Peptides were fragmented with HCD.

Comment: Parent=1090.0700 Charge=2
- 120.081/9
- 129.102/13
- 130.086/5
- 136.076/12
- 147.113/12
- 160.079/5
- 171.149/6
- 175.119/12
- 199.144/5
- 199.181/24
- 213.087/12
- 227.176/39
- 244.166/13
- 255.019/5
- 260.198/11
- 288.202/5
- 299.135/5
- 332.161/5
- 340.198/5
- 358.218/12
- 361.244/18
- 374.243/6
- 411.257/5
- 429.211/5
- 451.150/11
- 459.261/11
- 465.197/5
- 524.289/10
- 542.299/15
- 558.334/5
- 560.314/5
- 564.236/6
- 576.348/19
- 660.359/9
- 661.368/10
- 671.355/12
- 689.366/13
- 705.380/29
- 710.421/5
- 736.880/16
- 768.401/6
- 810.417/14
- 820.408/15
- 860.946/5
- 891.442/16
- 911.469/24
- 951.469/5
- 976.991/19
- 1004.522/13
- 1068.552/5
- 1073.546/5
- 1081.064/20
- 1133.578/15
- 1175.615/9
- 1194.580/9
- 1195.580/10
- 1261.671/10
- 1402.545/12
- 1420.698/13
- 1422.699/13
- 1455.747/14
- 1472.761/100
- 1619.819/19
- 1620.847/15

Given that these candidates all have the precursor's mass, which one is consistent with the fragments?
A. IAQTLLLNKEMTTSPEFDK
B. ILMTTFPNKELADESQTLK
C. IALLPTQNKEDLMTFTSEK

B = ILMTTFPNKELADESQTLK. Matched b and y ions by option: 1 for A, 21 for B and 1 for C.

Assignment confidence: high
Matched peaks: 120.081 is imm F; 129.102 is y1-H2O; 130.086 is y1-NH3; 147.113 is y1; 199.181 is a2; 227.176 is b2; 260.198 is y2; 340.198 is int. PNK; 358.218 is b3; 361.244 is y3; 459.261 is b4; 542.299 is b5-H2O; 558.334 is y5-H2O; 560.314 is b5; 671.355 is b12-H2O 2+; 689.366 is b6-H2O; 705.380 is y6; 736.880 is y13 2+; 810.417 is y14 2+; 820.408 is y7; 860.946 is y15 2+; 891.442 is y8; 911.469 is y16 2+; 951.469 is b17-H2O 2+; 976.991 is y17 2+; 1004.522 is y9; 1081.064 is p-H2O 2+; 1133.578 is y10; 1175.615 is b10; 1261.671 is y11; 1455.747 is y13-NH3; 1472.761 is y13; 1619.819 is y14